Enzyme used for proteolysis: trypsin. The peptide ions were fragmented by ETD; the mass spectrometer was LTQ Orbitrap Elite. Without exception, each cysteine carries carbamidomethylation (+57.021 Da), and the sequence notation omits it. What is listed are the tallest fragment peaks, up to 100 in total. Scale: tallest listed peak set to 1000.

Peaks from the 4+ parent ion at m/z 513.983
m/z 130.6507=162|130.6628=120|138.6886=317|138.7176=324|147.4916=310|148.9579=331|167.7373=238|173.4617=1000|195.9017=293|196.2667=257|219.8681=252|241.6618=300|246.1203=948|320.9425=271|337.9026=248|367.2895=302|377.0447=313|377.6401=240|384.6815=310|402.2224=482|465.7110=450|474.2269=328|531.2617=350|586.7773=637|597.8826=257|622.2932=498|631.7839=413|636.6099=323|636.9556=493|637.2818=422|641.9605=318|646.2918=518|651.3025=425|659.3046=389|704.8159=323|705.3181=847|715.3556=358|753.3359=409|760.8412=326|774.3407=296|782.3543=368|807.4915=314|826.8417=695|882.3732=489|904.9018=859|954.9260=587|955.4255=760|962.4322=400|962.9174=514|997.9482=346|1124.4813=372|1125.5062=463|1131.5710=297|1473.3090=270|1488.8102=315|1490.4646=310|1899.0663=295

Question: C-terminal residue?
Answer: Lysine (K).

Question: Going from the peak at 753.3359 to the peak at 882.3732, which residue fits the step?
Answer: Measured gap 129.0373 versus residue mass 129.0426: a match to glutamate (E).

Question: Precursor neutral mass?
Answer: From (m/z − 1.00728) × 4 we get 2051.903 Da.

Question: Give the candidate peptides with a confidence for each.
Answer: (+42.01)-SFGRDMELEHFDERDK
Certainty: near certain, 99%

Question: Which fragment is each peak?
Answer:
z2 246.1203
z3 402.2224
z7^2 465.7110
z4 531.2617
z9^2 586.7773
c5 622.2932
z15^3 636.6099
c15^3 641.9605
z5 646.2918
z10^2 651.3025
c11^2 704.8159
c6 753.3359
z12^2 774.3407
c13^2 826.8417
c7 882.3732
c14^2 904.9018
c15^2 962.4322

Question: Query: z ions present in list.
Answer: z2, z3, z4, z5, z7, z9, z10, z12 and z15.

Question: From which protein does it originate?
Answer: Serine/threonine-protein kinase DCLK1 (Dclk1, Q9JLM8), residues 2 to 17.

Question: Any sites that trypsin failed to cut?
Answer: Cleavage did not occur after R4 and R14; the total is 2.